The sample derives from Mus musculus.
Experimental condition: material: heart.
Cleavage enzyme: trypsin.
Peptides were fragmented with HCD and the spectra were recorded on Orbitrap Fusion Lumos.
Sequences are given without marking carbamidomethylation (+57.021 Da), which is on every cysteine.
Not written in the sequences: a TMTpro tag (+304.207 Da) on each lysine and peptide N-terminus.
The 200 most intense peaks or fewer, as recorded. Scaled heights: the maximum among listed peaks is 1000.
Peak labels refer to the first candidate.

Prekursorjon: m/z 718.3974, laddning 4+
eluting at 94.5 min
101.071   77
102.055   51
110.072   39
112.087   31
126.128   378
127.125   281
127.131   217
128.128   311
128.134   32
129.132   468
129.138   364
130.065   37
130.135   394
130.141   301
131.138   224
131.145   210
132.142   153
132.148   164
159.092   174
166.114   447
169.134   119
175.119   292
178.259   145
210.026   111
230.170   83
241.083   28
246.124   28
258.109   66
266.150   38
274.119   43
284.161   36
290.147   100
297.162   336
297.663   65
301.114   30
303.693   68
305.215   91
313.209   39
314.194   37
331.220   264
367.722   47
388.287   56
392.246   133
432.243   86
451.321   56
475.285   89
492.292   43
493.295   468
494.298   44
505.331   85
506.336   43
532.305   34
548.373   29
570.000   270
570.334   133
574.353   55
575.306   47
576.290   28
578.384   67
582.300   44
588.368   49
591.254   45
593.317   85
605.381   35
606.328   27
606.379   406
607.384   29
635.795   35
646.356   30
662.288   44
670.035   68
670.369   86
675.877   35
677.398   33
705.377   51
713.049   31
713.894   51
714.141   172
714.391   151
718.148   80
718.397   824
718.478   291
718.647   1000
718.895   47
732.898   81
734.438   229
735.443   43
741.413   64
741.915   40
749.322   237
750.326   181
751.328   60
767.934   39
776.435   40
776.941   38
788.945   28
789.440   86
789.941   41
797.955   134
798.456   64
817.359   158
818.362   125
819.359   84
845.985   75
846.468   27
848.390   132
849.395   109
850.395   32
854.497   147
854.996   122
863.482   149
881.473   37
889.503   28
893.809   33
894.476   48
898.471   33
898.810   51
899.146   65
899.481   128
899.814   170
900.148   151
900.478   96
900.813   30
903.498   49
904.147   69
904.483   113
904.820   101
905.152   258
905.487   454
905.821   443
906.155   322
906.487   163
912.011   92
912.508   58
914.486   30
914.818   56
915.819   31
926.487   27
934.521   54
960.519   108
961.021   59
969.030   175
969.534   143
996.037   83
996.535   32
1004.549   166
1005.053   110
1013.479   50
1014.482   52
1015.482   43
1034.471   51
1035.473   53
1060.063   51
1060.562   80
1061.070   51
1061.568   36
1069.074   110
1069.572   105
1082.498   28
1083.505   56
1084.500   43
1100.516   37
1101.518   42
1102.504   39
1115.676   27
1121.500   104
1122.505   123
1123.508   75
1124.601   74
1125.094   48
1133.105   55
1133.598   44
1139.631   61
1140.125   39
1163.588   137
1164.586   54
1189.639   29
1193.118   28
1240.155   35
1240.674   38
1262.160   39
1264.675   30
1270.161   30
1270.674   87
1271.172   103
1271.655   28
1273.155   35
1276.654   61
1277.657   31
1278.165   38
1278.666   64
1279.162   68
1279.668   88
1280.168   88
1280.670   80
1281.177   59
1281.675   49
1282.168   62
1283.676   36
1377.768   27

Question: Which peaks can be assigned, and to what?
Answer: 718.65 (p^4 iso1), 718.40 (p^4), 129.13 (reporter), 493.30 (b2), 166.11 (y2^2), 606.38 (b3), 130.14 (reporter), 126.13 (reporter), 129.14 (reporter), 297.16 (y4^2), 128.13 (reporter), 130.14 (reporter), 175.12 (y1), 127.13 (reporter), 570.00 (y11^3), 331.22 (y2), 734.44 (b4), 131.14 (reporter), 127.13 (reporter), 131.15 (reporter), 969.03 (y13^2), 714.14 (p-NH3^4), 1004.55 (y14^2), 132.15 (reporter), 132.14 (reporter), 714.39 (p-NH3^4 iso1), 863.48 (b5), 854.50 (y11^2), 969.53 (y13^2 iso1), 1163.59 (b8), 797.96 (y10^2), 570.33 (y11^3 iso1), 392.25 (b1), 855.00 (y11^2 iso1), 1005.05 (y14^2 iso1), 1069.07 (y15^2), 960.52 (y13-NH3^2), 1069.57 (y15^2 iso1), 1271.17 (b17^2 iso1), 912.01 (y12^2), 305.22 (tag ion), 475.29 (b2-H2O), 1270.67 (b17^2), 670.37 (y14^3 iso1), 789.44 (y10-NH3^2), 593.32 (y4), 996.04 (y14-NH3^2), 732.90 (y9-NH3^2), 1060.56 (y15-NH3^2), 101.07 (Q immonium), 845.99 (y11-NH3^2), 670.04 (y14^3), 578.38 (a3), 258.11 (int QE), 297.66 (y4^2 iso1), 798.46 (y10^2 iso1), 741.41 (y9^2), 1139.63 (b15^2), 961.02 (y13-NH3^2 iso1), 912.51 (y12^2 iso1), 1133.11 (y16^2), 1164.59 (b8 iso1), 934.52 (b6), 1061.07 (y15-NH3^2 iso1), 102.06 (E immonium), 713.89 (p-H2O^4), 1060.06 (y15-H2O^2), 588.37 (b3-H2O), 903.50 (y12-NH3^2), 718.90 (p^4 iso2), 575.31 (y4-H2O), 494.30 (b2 iso1), 1133.60 (y16^2 iso1), 735.44 (b4 iso1), 789.94 (y10-NH3^2 iso1), 741.92 (y9^2 iso1), 313.21 (y2-H2O), 1262.16 (b17-NH3^2), 1140.13 (b15^2 iso1), 314.19 (y2-NH3), 1061.57 (y15-NH3^2 iso2), 675.88 (y8-NH3^2), 1240.16 (y18^2), 532.31 (y10^3), 996.54 (y14-NH3^2 iso1), 128.13 (reporter), 713.05 (y15^3), 112.09 (R-NH3 immonium), 301.11 (int AND), 646.36 (y13^3), 607.38 (b3 iso1), 1189.64 (y17^2), 576.29 (y4-NH3), 788.95 (y10-H2O^2)

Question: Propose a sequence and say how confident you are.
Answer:
- STLQEANDILNNLKDFDRR | 99%

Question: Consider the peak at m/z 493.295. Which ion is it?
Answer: Peak m/z 493.295 -> b2: the first 2 residues (ST), charge 1+.

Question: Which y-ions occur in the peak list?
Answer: y1, y2, y4, y9, y10, y11, y12, y13, y14, y15, y16, y17 and y18.

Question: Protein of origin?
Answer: Laminin subunit gamma-1 (Lamc1, P02468), residues 1356 to 1374.

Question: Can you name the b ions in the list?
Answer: b1, b2, b3, b4, b5, b6, b8, b15 and b17.